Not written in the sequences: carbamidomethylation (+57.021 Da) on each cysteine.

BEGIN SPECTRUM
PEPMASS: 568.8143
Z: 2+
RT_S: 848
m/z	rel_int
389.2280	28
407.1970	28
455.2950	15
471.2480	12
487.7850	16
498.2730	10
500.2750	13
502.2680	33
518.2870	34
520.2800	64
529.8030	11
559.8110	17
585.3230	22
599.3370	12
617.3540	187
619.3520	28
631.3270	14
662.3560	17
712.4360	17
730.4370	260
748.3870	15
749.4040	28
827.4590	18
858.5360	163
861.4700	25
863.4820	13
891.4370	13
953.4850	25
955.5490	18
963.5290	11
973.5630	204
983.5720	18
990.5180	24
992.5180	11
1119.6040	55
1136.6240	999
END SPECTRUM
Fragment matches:
- y4, 518.2870
- y5 +V, 617.3540
- y6 +I, 730.4370
- y7 +K, 858.5360
- y8 +D, 973.5630
- b3 +YDK, 407.1970
- b4 +I, 520.2800
- b5 +V, 619.3520
- b6 +E, 748.3870
- b7 +L, 861.4700
- b8 +E, 990.5180
- y4-H2O, 500.2750
- y5-H2O, 599.3370
- y6-H2O, 712.4360
- y8-H2O, 955.5490
- b4-H2O, 502.2680
- prec-H2O 2+, 559.8110
- prec, 1136.6240
- int. VELE, 471.2480
Best hit: YDKIVELEK
Posterior probability: 99%
PTMs: none
Theoretical neutral mass: 1135.6125 Da
Matched intensity: 87%
Bond coverage: 8 of 8
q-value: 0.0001
Measured neutral mass: 1135.614 Da

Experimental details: Sample organism: Phytophthora nicotianae. Sample details: material: zoospore flagella membrane fraction; time: zoospore stage; medium: V8 liquid medium, then 2% water agar for 7 days, zoospores released in water; extract: membrane-enriched (Mem-PER), SDS-PAGE gel band in-gel tryptic digest. Digestion: trypsin. Run on timsTOF Pro.